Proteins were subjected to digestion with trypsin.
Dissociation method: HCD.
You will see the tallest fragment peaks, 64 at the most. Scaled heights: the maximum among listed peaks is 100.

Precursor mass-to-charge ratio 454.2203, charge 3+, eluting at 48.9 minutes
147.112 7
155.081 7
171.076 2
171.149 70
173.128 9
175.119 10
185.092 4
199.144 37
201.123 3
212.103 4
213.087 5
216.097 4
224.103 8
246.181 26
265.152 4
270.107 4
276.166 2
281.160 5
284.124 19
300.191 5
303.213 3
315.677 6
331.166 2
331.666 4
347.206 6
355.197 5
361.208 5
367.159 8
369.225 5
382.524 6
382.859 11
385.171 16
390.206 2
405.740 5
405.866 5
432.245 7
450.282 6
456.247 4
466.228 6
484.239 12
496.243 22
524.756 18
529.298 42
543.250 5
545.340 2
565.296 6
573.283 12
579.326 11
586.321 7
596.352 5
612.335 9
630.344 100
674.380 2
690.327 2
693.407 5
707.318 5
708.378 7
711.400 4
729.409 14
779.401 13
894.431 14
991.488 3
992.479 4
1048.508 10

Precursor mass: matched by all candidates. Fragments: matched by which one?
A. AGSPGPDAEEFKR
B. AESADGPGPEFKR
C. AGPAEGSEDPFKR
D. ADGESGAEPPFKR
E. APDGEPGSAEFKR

Option: A; peptide: AGSPGPDAEEFKR.

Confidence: almost certain
Ion assignments: {"496.24": "y8^2", "284.12": "internal PDA", "524.76": "y9^2", "894.43": "y7", "779.40": "y6", "573.28": "y10^2", "579.33": "y4", "175.12": "y1", "1048.51": "y9", "367.16": "internal PGPD", "708.38": "y5", "450.28": "y3", "382.52": "y10^3", "281.16": "y4-H2O^2", "216.10": "b3", "270.11": "internal GPD", "303.21": "y2", "991.49": "y8", "390.21": "y6^2"}